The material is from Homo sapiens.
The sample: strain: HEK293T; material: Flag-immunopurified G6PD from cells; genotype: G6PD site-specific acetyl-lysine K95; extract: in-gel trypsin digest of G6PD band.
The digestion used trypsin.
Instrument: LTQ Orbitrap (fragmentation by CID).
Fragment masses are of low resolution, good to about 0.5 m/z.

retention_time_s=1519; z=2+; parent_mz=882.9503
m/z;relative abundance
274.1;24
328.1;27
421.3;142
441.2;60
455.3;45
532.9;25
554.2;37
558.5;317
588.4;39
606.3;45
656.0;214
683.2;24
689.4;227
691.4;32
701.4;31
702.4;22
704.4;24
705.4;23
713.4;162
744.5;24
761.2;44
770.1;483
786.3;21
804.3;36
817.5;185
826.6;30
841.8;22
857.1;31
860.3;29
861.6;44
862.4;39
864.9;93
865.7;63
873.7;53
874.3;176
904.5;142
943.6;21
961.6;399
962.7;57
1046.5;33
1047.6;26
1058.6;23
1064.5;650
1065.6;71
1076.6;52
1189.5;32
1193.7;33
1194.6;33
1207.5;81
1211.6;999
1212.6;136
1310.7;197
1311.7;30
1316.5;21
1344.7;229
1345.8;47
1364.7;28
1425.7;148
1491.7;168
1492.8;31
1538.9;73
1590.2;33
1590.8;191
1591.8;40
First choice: LILDVFCGSQMHFVR
Certainty: 99%
Other possibilities: n/a
Modifications: none
Chemical formula: C80H125N21O20S2
Calculated monoisotopic mass: 1763.8851 Da
Precursor error: +0.5 ppm
Backbone bonds with an ion: 14 of 14
Protein: Glucose-6-phosphate 1-dehydrogenase (G6PD, P11413)
Observed mass: 1763.886 Da
Fragment annotation: y2 274.1; y3 421.3; b4 455.3; y9²⁺ 532.9; y4 558.5; y10²⁺ 606.3; y11²⁺ 656.0; y5 689.4; b6 701.4; y12²⁺ 713.4; y13²⁺ 770.1; y6 817.5; y14²⁺ 826.6; b8 861.6; parent-H2O²⁺ 874.3; y7 904.5; y8-H2O 943.6; y8 961.6; y8 isotope 962.7; y9-H2O 1046.5; b10-H2O 1058.6; y9 1064.5; y9 isotope 1065.6; b10 1076.6; y10-NH3 1194.6; b11 1207.5; y10 1211.6; y10 isotope 1212.6; y11 1310.7; y11 isotope 1311.7; b12 1344.7; b12 isotope 1345.8; y12 1425.7; b13 1491.7; b13 isotope 1492.8; y13 1538.9; b14 1590.8; b14 isotope 1591.8